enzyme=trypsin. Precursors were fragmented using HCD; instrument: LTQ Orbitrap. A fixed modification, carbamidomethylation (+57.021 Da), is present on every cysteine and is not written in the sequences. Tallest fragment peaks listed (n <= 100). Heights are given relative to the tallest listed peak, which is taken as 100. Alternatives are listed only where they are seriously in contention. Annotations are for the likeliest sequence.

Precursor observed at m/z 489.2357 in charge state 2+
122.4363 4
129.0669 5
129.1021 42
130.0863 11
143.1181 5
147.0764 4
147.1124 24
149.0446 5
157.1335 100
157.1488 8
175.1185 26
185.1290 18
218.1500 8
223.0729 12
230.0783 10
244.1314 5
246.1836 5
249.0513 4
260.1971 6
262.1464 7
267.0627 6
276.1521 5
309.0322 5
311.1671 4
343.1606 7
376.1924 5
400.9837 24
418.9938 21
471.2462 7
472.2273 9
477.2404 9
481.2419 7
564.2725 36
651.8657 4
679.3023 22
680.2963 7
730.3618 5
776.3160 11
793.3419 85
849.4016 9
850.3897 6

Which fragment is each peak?
175.12 y1 +R; 376.19 y3 +NS; 477.24 y4 +T; 564.27 y5 +S; 679.30 y6 +D; 793.34 y7 +N; 185.13 b2 +AI; 776.32 y7-NH3; 157.13 a2; 230.08 int(ND); 343.16 int(IND)

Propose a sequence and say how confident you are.
AINDSTNSR, probability 0.99

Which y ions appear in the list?
y1, y3, y4, y5, y6 and y7.

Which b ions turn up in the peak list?
b2.

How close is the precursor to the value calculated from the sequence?
The m/z should be 489.2360 in theory, so the error is -0.6 ppm.

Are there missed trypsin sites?
Zero.